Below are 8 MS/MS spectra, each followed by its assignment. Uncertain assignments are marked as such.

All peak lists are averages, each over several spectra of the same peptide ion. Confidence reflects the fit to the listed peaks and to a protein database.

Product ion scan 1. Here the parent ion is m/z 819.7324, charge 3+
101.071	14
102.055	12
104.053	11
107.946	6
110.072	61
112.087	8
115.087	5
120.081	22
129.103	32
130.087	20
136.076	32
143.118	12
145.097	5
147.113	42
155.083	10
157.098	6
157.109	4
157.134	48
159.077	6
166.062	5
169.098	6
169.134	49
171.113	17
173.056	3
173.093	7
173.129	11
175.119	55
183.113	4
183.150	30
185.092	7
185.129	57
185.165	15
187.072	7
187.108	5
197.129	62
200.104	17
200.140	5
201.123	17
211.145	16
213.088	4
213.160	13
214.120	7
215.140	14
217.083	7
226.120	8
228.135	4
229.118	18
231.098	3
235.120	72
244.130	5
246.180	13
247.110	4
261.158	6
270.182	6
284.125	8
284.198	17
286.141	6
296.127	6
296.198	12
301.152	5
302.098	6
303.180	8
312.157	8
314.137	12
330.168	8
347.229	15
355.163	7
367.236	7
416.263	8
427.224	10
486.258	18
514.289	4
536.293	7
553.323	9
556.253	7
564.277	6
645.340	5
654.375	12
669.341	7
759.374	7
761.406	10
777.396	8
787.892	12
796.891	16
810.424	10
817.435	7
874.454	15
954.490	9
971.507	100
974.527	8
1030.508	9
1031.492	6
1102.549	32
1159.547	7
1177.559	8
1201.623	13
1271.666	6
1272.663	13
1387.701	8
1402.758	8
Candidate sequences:
1. ALVETAQN[+0.9840]NQDAVMPGYTHLQR | 50%
2. ALVETAQNN[+0.9840]QDAVMPGYTHLQR | 50%
Same sequence; the site is what is uncertain.
Protein: Argininosuccinate lyase (argH, P11447) | Organism: Escherichia coli
Fragment assignments under the best match:
  101.071 Imm-Q
  102.055 Imm-E
  104.053 Imm-M
  110.072 Imm-H
  112.087 Imm-R-NH3
  136.076 Imm-Y
  157.109 y1-H2O
  157.134 a2
  175.119 y1
  185.129 b2
  284.198 b3
  286.141 internal-DAV
  301.152 internal-TAQ
  303.180 y2
  312.157 internal-VET-H2O
  330.168 internal-VET
  416.263 y3
  486.258 y8(2+)
  514.289 b5
  536.293 y4-NH3
  553.323 y4
  556.253 internal-PGYTH
  654.375 y5
  669.341 internal-PGYTHL
  817.435 y6
  874.454 y7
  954.490 y8-NH3
  971.507 y8
  1102.549 y9
  1201.623 y10
  1272.663 y11
  1387.701 y12

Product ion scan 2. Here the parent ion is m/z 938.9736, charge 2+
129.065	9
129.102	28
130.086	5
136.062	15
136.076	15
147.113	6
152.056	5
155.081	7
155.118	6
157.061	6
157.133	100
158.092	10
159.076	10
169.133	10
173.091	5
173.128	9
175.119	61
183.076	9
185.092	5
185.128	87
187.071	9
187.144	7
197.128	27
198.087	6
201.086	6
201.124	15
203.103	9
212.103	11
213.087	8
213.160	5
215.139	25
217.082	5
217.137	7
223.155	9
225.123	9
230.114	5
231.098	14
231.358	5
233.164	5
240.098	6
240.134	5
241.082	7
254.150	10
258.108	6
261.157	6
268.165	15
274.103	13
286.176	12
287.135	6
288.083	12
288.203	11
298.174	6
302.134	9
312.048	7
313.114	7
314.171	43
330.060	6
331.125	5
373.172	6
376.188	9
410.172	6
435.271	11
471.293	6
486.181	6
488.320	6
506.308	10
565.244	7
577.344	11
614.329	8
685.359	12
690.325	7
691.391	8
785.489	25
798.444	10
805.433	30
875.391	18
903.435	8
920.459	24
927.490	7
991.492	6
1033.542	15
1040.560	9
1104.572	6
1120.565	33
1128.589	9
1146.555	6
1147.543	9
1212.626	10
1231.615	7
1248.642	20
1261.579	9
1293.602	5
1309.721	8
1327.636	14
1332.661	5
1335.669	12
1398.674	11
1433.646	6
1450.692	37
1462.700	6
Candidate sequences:
1. ALEIN[+0.9840]SQSLDNNAAFIR | 99%
Theoretical neutral mass: 1875.9327 Da | Share of listed intensity explained: 47% | Bond coverage: 15 of 16 | Protein: HTH-type transcriptional repressor NanR (nanR, P0A8W0) | Organism: Escherichia coli
Fragment assignments:
  157.133 a2
  158.092 y1-NH3
  173.128 internal-SL-CO
  175.119 y1
  185.128 b2
  201.124 internal-SL
  233.164 internal-FI-CO
  261.157 internal-FI
  286.176 a3
  288.203 y2
  313.114 internal-N[+0.9840]SQ-H2O
  314.171 b3
  331.125 internal-N[+0.9840]SQ
  435.271 y3
  506.308 y4
  577.344 y5
  691.391 y6
  805.433 y7
  920.459 y8
  1033.542 y9
  1120.565 y10
  1231.615 y11-NH3
  1248.642 y11
  1335.669 y12
  1450.692 y13

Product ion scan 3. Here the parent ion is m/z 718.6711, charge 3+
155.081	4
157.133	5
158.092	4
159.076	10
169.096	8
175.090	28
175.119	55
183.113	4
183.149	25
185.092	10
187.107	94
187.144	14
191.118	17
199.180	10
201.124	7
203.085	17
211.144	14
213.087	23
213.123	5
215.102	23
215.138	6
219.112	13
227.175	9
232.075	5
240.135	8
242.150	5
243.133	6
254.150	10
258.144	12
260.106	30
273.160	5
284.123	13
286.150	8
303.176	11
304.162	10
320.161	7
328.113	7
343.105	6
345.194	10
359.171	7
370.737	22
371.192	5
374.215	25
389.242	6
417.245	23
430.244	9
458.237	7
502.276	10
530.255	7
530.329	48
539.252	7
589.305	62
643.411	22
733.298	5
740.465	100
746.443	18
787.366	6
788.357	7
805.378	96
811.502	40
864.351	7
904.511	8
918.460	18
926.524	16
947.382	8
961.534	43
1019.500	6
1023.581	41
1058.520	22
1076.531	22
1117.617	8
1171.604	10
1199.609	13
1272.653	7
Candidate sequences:
1. AMGLEAC[+57.0215]MTLGTLSESQAQR | 99%
Theoretical neutral mass: 2152.9915 Da | Share of listed intensity explained: 36% | Bond coverage: 13 of 19 | Protein: Biotin synthase (bioB, P12996) | Organism: Escherichia coli
Fragment assignments:
  158.092 y1-NH3
  175.090 a2
  175.119 y1
  203.085 b2
  260.106 b3
  286.150 y2-NH3
  303.176 y2
  371.192 internal-GLEA
  374.215 y3
  502.276 y4
  530.255 y10-NH3(2+)
  589.305 y5
  733.298 b7
  787.366 y7-H2O
  788.357 y7-NH3
  805.378 y7
  864.351 b8
  918.460 y8
  947.382 b9-H2O
  1019.500 y9
  1058.520 y10-H2O
  1076.531 y10
  1171.604 y11-H2O
  1272.653 y12-H2O

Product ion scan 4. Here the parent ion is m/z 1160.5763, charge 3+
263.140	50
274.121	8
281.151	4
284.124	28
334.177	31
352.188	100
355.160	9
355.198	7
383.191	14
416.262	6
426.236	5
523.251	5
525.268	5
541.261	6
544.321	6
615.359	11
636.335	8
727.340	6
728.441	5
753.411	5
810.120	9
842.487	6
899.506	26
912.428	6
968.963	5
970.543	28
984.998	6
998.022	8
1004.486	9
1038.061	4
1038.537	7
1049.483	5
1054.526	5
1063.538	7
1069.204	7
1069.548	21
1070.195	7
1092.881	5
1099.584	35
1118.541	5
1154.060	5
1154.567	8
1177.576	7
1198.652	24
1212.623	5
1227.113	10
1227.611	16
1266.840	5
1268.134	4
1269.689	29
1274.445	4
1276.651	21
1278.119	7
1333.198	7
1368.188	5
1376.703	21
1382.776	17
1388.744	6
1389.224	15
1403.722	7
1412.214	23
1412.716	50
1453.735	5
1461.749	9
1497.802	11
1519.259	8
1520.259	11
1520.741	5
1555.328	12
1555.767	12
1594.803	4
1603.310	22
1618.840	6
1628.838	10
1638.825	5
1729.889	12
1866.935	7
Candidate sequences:
1. AMAPADVASIVVDEDKHTMDIAVEAGN[+0.9840]LAQAIGR | 90%
Theoretical neutral mass: 3478.7072 Da | Share of listed intensity explained: 17% | Bond coverage: 8 of 33 | Protein: Transcription termination/antitermination protein NusA (nusA, P0AFF6) | Organism: Escherichia coli
Fragment assignments:
  274.121 b3
  416.262 y4
  544.321 y5
  615.359 y6
  727.340 b8
  728.441 y7
  1069.548 y31(3+)
  1154.567 precursor-H2O(3+)
  1227.611 y23(2+)
  1268.134 y24-H2O(2+)
  1368.188 y26-H2O(2+)
  1403.722 y27-H2O(2+)
  1412.716 y27(2+)
  1453.735 y28-NH3(2+)
  1594.803 b16-H2O

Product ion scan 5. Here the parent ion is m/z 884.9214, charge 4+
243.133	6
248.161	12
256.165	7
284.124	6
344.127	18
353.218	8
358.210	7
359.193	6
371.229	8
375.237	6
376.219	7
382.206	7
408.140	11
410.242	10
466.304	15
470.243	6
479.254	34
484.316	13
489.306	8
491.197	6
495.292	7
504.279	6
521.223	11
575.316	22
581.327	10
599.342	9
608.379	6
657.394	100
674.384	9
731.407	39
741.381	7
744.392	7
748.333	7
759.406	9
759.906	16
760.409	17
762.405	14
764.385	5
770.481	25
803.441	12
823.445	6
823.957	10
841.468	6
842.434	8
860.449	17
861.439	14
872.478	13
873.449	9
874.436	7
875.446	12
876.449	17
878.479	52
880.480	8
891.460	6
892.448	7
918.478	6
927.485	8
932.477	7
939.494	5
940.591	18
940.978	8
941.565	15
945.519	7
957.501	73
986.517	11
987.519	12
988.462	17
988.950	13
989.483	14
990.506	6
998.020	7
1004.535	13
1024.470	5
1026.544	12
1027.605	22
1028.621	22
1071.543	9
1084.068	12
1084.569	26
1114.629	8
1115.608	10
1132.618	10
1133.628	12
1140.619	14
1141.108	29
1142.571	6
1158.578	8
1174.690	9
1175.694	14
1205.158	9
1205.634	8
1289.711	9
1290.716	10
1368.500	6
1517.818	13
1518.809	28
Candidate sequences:
1. ALAPLGN[+0.9840]LIAFDVHSTDYC[+57.0215]GDFSNPEGVAETVR | 90%
Theoretical neutral mass: 3535.6566 Da | Share of listed intensity explained: 23% | Bond coverage: 12 of 32 | Protein: dTDP-4-dehydrorhamnose reductase (rfbD, P37760) | Organism: Escherichia coli
Fragment assignments:
  256.165 b3
  284.124 internal-PEG
  353.218 b4
  358.210 y3-NH3
  375.237 y3
  466.304 b5
  479.254 y9(2+)
  504.279 y4
  575.316 y5
  674.384 y6
  731.407 y7
  842.434 y8-H2O
  860.449 y8
  861.439 y8 isotope
  939.494 y9-H2O
  957.501 y9
  1024.470 y28(3+)
  1071.543 y10
  1158.578 y11

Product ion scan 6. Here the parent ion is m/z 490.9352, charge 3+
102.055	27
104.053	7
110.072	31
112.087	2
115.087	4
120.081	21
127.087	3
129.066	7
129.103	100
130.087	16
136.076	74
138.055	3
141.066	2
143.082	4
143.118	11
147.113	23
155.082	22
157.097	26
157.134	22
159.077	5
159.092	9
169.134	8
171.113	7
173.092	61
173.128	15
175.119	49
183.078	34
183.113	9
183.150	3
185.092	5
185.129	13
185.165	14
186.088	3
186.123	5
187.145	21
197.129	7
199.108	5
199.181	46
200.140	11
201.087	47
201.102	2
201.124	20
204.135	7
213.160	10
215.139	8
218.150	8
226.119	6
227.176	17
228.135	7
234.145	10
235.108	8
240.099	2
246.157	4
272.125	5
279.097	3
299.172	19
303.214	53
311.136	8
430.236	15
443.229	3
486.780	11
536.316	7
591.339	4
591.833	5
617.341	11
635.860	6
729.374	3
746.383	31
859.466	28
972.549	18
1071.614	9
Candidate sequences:
1. AEAQVIIEQAN[+0.9840]KR | 99%
Theoretical neutral mass: 1469.7838 Da | Share of listed intensity explained: 39% | Bond coverage: 9 of 12 | Protein: ATP synthase subunit b (atpF, P0ABA0) | Organism: Escherichia coli
Fragment assignments:
  102.055 Imm-E
  112.087 Imm-R-NH3
  173.092 a2
  175.119 y1
  183.078 b2-H2O
  201.087 b2
  272.125 b3
  299.172 internal-AQV
  303.214 y2
  430.236 y7(2+)
  443.229 internal-QAN[+0.9840]K
  486.780 y8(2+)
  536.316 y9(2+)
  591.339 y10-H2O(2+)
  591.833 y10-NH3(2+)
  617.341 y5
  635.860 y11(2+)
  746.383 y6
  859.466 y7
  972.549 y8
  1071.614 y9

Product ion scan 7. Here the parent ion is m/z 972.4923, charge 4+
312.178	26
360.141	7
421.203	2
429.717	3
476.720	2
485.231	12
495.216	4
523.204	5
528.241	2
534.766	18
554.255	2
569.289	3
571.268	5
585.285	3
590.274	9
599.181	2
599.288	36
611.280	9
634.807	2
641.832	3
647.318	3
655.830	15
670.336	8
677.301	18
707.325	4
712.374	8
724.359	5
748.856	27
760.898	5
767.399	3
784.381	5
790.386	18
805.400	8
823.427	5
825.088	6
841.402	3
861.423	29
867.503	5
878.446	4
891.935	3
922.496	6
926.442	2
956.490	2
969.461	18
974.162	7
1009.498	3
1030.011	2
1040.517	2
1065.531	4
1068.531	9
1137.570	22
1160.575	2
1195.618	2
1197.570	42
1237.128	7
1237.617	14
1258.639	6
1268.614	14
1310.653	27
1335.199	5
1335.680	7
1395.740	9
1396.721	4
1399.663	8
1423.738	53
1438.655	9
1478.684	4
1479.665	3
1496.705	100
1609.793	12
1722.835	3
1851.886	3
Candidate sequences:
1. AILGM[+15.9949]HAIKDRPM[+15.9949]AVN[+0.9840]GQVEILPMMYLALSYDHR | 90%
Theoretical neutral mass: 3885.9402 Da | Share of listed intensity explained: 45% | Bond coverage: 11 of 33 | Protein: Dihydrolipoyllysine-residue succinyltransferase component of 2-oxoglutarate dehydrogenase complex (sucB, P0AFG6) | Organism: Escherichia coli
Fragment assignments:
  312.178 y2
  360.141 internal-PMM
  523.204 internal-PMMY
  569.289 y9(2+)
  590.274 y4
  634.807 y10(2+)
  677.301 y5
  707.325 internal-PMMYLA
  748.856 y12(2+)
  760.898 b14-NH3(2+)
  790.386 y6
  805.400 y13(2+)
  861.423 y7
  956.490 y8-H2O
  1068.531 y18(2+)
  1137.570 y9
  1268.614 y10
  1399.663 y11
  1478.684 y12-H2O
  1479.665 y12-NH3
  1496.705 y12
  1609.793 y13

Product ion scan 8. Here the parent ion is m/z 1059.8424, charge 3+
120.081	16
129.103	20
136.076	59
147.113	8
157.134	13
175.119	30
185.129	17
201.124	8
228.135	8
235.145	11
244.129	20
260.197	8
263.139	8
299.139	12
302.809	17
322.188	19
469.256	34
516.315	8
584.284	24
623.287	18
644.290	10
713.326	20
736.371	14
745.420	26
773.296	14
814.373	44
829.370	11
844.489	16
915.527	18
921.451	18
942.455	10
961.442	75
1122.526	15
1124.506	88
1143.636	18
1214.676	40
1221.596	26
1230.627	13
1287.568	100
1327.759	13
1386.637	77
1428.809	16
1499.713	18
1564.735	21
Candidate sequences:
1. ALYSGMLN[+0.9840]ASGGVIDDLIVYYFTEDFFR | 99%
Theoretical neutral mass: 3176.5053 Da | Share of listed intensity explained: 64% | Bond coverage: 14 of 27 | Protein: Aminomethyltransferase (gcvT, P27248) | Organism: Escherichia coli
Fragment assignments:
  120.081 Imm-F
  136.076 Imm-Y
  157.134 a2
  175.119 y1
  185.129 b2
  235.145 internal-VY-CO
  263.139 internal-VY
  322.188 y2
  469.256 y3
  584.284 y4
  623.287 b6
  644.290 y9(2+)
  713.326 y5
  736.371 b7
  814.373 y6
  961.442 y7
  1124.506 y8
  1287.568 y9
  1386.637 y10
  1499.713 y11

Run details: This one is from Escherichia coli. Fragmentation technique: HCD.